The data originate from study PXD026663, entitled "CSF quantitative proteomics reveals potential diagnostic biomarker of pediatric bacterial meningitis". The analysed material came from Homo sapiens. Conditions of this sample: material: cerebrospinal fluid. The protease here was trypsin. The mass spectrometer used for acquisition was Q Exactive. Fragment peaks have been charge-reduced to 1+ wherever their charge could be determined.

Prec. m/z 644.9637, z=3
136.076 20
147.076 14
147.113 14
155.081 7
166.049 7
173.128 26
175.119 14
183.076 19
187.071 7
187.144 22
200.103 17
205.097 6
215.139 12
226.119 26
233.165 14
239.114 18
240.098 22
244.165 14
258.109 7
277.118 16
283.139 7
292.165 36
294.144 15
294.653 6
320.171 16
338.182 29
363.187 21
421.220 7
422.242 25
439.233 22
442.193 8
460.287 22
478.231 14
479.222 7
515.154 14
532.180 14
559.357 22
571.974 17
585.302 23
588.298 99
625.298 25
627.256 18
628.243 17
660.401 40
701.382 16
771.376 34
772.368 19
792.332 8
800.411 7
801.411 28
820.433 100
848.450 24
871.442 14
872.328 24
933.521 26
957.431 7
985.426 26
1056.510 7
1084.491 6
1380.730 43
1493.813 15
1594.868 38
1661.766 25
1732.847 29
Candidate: QNC[Carbamidomethyl]ELFEQLGEYKFQ
Confidence in the match: 0.99
Mods: carbamidomethylation on C3
Formula: C86H125N21O28S
Share of listed intensity explained: 14%
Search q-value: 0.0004
From protein: Albumin (ALB, P02768)
Position in protein: 414-428
Organism: Homo sapiens
Neutral mass: 1931.869 Da
Termini: one end was not made by the enzyme
Residues whose order the peaks leave open: Q1-E4, L5-F6, E7-E11
Peak labels: 136.076 = Y immonium, 147.076 = y1, 277.118 = y2-17, 294.144 = y2, 422.242 = y3, 515.154 = b4-17, 532.180 = b4, 585.302 = y4, 627.256 = b5-18, 628.243 = b5-17, 792.332 = b6